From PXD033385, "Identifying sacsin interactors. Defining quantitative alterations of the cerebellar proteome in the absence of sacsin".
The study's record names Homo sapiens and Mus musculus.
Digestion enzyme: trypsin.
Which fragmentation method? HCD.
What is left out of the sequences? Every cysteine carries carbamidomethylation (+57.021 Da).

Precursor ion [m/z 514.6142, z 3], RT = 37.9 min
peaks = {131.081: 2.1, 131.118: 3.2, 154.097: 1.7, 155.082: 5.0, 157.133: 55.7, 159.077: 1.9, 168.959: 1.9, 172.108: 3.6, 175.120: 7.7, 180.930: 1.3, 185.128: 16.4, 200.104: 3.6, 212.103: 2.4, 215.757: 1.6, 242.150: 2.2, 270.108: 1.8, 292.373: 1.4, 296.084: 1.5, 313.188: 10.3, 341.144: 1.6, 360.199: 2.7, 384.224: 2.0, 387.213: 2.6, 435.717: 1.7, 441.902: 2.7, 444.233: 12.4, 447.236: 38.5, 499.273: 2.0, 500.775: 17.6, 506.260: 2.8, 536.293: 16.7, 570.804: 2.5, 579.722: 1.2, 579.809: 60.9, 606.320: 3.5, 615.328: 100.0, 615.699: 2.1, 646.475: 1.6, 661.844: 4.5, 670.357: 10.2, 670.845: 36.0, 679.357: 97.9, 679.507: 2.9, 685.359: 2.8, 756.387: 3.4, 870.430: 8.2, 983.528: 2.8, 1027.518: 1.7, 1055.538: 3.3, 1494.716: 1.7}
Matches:
- ALQASALNAWRGQR, 0.99
Mods: none; Precursor error: -1.0 ppm; Matched intensity: 85%; Cleavages seen: 9 of 13
Identified fragments:
m/z 175.12: y1
m/z 360.20: y3
m/z 387.21: y6^2
m/z 444.23: y7^2
m/z 500.78: y8^2
m/z 536.29: y9^2
m/z 579.81: y10^2
m/z 615.33: y11^2
m/z 679.36: y12^2
m/z 185.13: b2
m/z 313.19: b3
m/z 384.22: b4
m/z 499.27: y4-17
m/z 685.36: y5-17
m/z 756.39: y6-17
m/z 870.43: y7-17
m/z 435.72: y7-17^2
m/z 570.80: y10-18^2
m/z 606.32: y11-18^2
m/z 670.36: y12-18^2
m/z 670.85: y12-17^2
m/z 157.13: a2
m/z 131.08: int(AS-28)
m/z 159.08: int(AS)
m/z 172.11: int(QA-28)
m/z 200.10: int(QA)
m/z 242.15: int(LQ)